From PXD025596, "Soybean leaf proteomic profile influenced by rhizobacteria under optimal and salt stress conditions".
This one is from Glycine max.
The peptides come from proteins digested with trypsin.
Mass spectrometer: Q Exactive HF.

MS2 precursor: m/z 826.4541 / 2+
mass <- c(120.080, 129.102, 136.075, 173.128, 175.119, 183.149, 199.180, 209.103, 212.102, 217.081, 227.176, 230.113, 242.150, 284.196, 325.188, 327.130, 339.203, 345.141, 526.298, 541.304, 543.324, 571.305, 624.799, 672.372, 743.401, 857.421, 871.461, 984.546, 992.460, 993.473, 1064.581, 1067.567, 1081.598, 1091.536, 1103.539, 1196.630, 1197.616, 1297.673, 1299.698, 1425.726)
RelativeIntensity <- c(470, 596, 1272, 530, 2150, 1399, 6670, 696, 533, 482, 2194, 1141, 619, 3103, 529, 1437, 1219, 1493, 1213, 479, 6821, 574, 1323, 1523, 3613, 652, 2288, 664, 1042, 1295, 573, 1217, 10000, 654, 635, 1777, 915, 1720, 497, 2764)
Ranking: {"LIGATDPLQAEPGTIR": 0.99}
Chemical formula: C72H122N20O24; Theoretical neutral mass: 1650.8941 Da; Mass error: -0.3 ppm; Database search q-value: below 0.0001; Order not shown by the fragments: P12-I15
Fragment matches: 175.119 -> y1+, 199.180 -> a2+, 212.102 -> int(GAT-H2O), 217.081 -> int(TD), 227.176 -> b2+, 230.113 -> int(GAT), 242.150 -> int(LQ), 284.196 -> b3+, 339.203 -> int(PLQ), 345.141 -> int(GATD), 526.298 -> y5-NH3+, 541.304 -> y10++, 543.324 -> y5+, 571.305 -> b6+, 672.372 -> y6+, 743.401 -> y7+, 871.461 -> y8+, 984.546 -> y9+, 1064.581 -> y10-NH3+, 1081.598 -> y10+, 1196.630 -> y11+, 1297.673 -> y12+, 1425.726 -> y14+